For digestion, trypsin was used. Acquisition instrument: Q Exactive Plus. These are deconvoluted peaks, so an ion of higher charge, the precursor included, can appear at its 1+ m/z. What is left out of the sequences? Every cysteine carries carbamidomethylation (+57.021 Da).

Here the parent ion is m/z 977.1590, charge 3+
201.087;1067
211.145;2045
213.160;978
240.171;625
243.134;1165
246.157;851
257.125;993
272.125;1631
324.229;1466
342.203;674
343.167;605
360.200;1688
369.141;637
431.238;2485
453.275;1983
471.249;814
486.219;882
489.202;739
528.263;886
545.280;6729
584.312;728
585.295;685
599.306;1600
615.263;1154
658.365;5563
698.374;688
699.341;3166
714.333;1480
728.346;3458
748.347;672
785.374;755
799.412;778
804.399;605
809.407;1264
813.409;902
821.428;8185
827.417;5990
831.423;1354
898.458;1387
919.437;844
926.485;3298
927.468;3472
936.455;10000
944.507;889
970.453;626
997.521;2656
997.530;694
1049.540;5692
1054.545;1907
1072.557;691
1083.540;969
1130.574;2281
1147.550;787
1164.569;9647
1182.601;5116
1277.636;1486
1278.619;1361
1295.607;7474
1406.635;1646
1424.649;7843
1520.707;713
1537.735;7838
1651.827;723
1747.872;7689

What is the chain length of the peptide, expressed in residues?
27 residues.

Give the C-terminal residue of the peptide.
Arginine, written R.

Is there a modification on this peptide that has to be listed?
No, none.

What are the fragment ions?
y(2) (246.157), y(3) (360.200), y(4) (431.238), y(5) (545.280), y(6) (658.365), y(7) (821.428), y(8) (936.455), y(9) (1049.540), y(10) (1164.569), y(11) (1295.607), y(12) (1424.649), y(13) (1537.735), y(15) (1747.872), b(2) (213.160), b(3) (342.203), b(4) (471.249), b(5) (528.263), b(6) (599.306), b(7) (728.346), b(8) (827.417), b(9) (926.485), b(10) (997.521), b(11) (1054.545), b(12) (1182.601), y(7)-NH3 (804.399), y(8)-NH3 (919.437), y(10)-NH3 (1147.550), y(12)-H2O (1406.635), y(13)-NH3 (1520.707), b(8)-H2O (809.407), int AE (201.087), int PI (211.145), int LE (243.134), int AGQ (257.125), int PIL (324.229), int PILE (453.275), int LEMD (489.202), int PILEM (584.312), int PILEMD (699.341)

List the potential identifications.
LVEEGAEVVAGQPILEMDLDYLNANAR (prob. 99%)

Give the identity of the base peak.
m/z 936.455, ion y(8), the last 8 residues (DYLNANAR), charge 1+.